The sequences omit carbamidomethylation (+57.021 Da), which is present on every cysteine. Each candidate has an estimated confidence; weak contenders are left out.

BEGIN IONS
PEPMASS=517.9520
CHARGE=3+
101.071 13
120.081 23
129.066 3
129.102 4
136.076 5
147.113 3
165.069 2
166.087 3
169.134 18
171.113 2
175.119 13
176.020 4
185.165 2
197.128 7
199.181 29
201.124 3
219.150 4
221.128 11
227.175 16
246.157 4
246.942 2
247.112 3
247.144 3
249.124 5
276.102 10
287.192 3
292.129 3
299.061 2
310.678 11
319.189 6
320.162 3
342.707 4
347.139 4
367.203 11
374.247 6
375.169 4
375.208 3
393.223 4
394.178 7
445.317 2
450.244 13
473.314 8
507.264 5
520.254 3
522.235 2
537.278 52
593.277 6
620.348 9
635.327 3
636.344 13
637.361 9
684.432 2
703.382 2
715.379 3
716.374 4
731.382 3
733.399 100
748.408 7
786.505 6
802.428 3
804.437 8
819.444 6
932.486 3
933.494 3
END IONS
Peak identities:
  175.119 y1 +R
  246.157 y2 +A
  393.223 y3 +F
  450.244 y4 +G
  537.278 y5 +S
  636.344 y6 +V
  733.399 y7 +P
  367.203 y7(2+)
  804.437 y8 +A
  932.486 y9 +Q
  227.175 b2 +LL
  374.247 b3 +F
  473.314 b4 +V
  620.348 b5 +M(+15.99)
  748.408 b6 +Q
  819.444 b7 +A
  520.254 y5-NH3
  715.379 y7-H2O
  716.374 y7-NH3
  731.382 b6-NH3
  802.428 b7-NH3
  199.181 a2
  445.317 a4
  169.134 internal PV-CO
  197.128 internal PV
  219.150 internal FV-CO
  247.112 internal VM(+15.99)
  247.144 internal FV
  276.102 internal M(+15.99)Q
  292.129 internal SGF
  347.139 internal M(+15.99)QA
  375.169 internal VM(+15.99)Q
  394.178 internal FVM(+15.99)
  507.264 internal LFVM(+15.99)
  522.235 internal FVM(+15.99)Q
  101.071 imm Q
  120.081 imm F
  933.494 y9 isotope
Hits:
#1 LLFVM(+15.99)QAPVSGFAR, 99%
Theoretical neutral mass: 1550.8279 Da
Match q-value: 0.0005
Observed mass: 1550.834 Da

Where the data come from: Species listed for the study: Homo sapiens and Burkholderia thailandensis. Recorded for this sample: extract: total lysate (input); fraction: gel band 9. Proteolysis: trypsin. Acquired on Q Exactive.